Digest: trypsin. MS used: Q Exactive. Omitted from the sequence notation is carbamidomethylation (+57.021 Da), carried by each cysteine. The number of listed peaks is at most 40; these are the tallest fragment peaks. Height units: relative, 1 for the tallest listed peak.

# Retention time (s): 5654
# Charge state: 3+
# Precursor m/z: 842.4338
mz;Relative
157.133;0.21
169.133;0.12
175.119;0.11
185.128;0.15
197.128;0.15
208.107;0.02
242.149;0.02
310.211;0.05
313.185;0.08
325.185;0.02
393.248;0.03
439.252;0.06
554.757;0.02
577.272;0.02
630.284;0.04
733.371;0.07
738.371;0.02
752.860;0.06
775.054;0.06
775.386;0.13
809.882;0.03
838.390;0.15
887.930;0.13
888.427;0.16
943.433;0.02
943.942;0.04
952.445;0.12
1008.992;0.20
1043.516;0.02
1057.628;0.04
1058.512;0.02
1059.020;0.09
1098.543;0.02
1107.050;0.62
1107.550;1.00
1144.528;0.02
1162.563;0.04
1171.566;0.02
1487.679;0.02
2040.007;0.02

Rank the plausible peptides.
ALQPVIEVGNPLGEYPDRSWER (prob. 99%)

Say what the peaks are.
mz,ion
157.133,a2
169.133,internal PV-CO
175.119,y1
185.128,b2
197.128,internal PV
242.149,internal LQ
310.211,internal PVI
313.185,b3
325.185,internal QPV
439.252,internal PVIE
554.757,y8(2+)
577.272,y4
733.371,y5
738.371,y19(3+)
752.860,y12(2+)
809.882,y13(2+)
838.390,y14(2+)
887.930,y15(2+)
888.427,y15(2+) isotope
943.433,y16-H2O(2+)
943.942,y16-NH3(2+)
952.445,y16(2+)
1008.992,y17(2+)
1058.512,y18(2+)
1098.543,y19-NH3(2+)
1107.050,y19(2+)
1107.550,y19(2+) isotope
1162.563,y20-NH3(2+)
1487.679,y12-NH3